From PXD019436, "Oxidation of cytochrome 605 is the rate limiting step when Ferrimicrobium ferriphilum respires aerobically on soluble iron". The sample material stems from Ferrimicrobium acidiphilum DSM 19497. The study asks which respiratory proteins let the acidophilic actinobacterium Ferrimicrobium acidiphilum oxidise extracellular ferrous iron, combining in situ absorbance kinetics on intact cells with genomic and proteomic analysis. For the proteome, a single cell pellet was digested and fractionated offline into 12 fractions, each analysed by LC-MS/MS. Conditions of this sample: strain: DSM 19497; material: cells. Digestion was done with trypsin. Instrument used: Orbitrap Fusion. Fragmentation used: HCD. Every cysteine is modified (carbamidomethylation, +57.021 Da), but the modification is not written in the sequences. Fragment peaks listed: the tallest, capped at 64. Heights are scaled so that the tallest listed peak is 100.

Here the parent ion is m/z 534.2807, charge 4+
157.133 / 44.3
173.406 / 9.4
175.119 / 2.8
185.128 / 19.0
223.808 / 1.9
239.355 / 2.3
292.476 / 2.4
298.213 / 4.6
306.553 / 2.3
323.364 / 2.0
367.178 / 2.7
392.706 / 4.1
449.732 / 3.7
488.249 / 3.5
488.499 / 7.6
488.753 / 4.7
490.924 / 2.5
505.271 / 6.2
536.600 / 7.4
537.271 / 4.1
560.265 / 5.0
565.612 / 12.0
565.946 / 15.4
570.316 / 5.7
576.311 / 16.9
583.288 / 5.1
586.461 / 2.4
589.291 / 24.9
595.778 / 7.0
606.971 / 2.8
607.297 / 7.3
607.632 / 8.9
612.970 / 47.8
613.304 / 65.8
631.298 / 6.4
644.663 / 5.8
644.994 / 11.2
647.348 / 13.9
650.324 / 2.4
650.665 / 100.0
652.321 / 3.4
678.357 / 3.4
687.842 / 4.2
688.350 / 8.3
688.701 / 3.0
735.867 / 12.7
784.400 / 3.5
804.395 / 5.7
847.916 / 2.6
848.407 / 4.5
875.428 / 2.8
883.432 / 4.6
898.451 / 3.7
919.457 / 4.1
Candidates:
1. AIIAASHDTDKINHAASTAAR (99%)
Molecular formula: C89H148N30O31 | Calculated mass: 2133.0927 Da | Mass error: +0.5 ppm | Explained intensity: 76% | Bonds covered: 14 of 20 | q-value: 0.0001 | Protein match: Benzoate--CoA ligase (bclA, A0A0D8FXU4) | Protein's organism: Ferrimicrobium acidiphilum | Observed mass: 2133.094 Da
Matched peaks:
650.665 y(19)+++
613.304 y(18)+++ M+1
612.970 y(18)+++
157.133 a(2)
589.291 y(17)+++
185.128 b(2)
576.311 y(6)
565.946 y(16)+++ M+1
647.348 y(7)
735.867 y(14)++
565.612 y(16)+++
536.600 y(15)+++
505.271 y(5)
804.395 y(15)++
570.316 y(11)++
298.213 b(3)
883.432 y(17)++
392.706 y(8)++
449.732 y(9)++
898.451 y(9)
488.249 y(5)-NH3
784.400 y(8)
678.357 y(13)++
175.119 y(1)
847.916 y(16)++